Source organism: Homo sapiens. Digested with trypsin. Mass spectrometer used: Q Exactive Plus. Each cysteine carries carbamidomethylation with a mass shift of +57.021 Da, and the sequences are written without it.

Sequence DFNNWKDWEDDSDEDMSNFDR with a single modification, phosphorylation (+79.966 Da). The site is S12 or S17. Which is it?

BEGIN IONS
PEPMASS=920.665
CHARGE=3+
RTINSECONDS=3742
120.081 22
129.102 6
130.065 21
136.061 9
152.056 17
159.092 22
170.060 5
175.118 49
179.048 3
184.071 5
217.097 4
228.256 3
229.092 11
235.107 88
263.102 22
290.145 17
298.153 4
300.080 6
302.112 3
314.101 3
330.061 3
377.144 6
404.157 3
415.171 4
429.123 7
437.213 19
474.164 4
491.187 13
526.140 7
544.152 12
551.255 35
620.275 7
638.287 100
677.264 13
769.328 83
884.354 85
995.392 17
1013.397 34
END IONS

When tested against y_5 at 638.287, y_6 at 769.328 and y_7 at 884.354, the placement at S12 holds and the placement at S17 does not. The modification is on S12: DFNNWKDWEDDS(+79.97)DEDMSNFDR.

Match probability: 99%
Peak annotations: immonium F at 120.081 | immonium W at 159.092 | y_1 at 175.118 | internal-NN at 229.092 | a_2 at 235.107 | b_2 at 263.102 | y_2 at 290.145 | internal-DW at 302.112 | b_3 at 377.144 | internal-NNW at 415.171 | y_3 at 437.213 | b_4-NH3 at 474.164 | b_4 at 491.187 | y_4 at 551.255 | y_5-H2O at 620.275 | y_5 at 638.287 | b_5 at 677.264 | y_6 at 769.328 | y_7 at 884.354 | y_8-H2O at 995.392 | y_8 at 1013.397